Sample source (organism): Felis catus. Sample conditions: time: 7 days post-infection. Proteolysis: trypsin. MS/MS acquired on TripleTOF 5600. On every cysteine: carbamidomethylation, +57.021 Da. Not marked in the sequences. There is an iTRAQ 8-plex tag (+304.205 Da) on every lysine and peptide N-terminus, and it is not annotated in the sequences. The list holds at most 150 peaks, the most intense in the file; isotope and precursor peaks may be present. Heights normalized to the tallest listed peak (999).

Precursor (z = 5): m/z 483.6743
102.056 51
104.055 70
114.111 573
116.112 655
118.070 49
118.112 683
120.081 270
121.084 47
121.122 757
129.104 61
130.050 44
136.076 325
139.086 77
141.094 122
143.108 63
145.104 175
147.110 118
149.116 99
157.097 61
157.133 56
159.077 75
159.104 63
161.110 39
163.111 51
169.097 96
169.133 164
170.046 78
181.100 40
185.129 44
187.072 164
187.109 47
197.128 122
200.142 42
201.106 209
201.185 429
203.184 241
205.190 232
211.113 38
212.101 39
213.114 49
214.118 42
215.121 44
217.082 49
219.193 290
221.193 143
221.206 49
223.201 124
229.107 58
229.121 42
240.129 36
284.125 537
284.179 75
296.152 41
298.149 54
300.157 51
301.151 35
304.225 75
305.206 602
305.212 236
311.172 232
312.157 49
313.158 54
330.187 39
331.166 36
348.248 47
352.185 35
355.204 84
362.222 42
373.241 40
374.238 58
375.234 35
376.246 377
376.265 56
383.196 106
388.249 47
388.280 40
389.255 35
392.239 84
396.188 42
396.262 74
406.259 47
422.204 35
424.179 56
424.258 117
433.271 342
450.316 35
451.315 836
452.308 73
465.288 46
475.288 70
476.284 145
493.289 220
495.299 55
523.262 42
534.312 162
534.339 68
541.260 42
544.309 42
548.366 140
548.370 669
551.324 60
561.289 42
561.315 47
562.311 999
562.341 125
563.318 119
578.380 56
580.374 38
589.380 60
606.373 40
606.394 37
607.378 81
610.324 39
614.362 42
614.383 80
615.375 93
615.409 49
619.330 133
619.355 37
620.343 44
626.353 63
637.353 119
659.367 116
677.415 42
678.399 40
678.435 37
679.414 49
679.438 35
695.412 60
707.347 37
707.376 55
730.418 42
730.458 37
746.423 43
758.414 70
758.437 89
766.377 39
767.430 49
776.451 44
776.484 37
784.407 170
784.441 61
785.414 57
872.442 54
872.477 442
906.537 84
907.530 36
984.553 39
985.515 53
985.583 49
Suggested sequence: AGEPVNIPADVTGLPMPK
Assignment confidence: 0.99
Calculated mass: 2413.3500 Da
Explained intensity: 45%
Bond coverage: 10 of 17
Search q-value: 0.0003
Protein: Titin (TTN, A0ABI8A553)
Residues: 17555-17572
Observed mass: 2413.335 Da
Order not shown by the fragments: I7-L14
Explained peaks:
451.315: y1
548.370: y2
679.414: y3
776.451: y4
376.246: b1
433.271: b2
562.311: b3
659.367: b4
758.437: b5
872.477: b6
544.309: b3-18
348.248: a1
534.312: a3
284.125: internal-GEP
311.172: internal-PVN
424.258: internal-PVNI
541.260: internal-PADVTG
102.056: imm(E)
104.055: imm(M)
305.212: cleaved tag
114.111: tag reporter
116.112: tag reporter
118.112: tag reporter
121.122: tag reporter
563.318: b3 iso1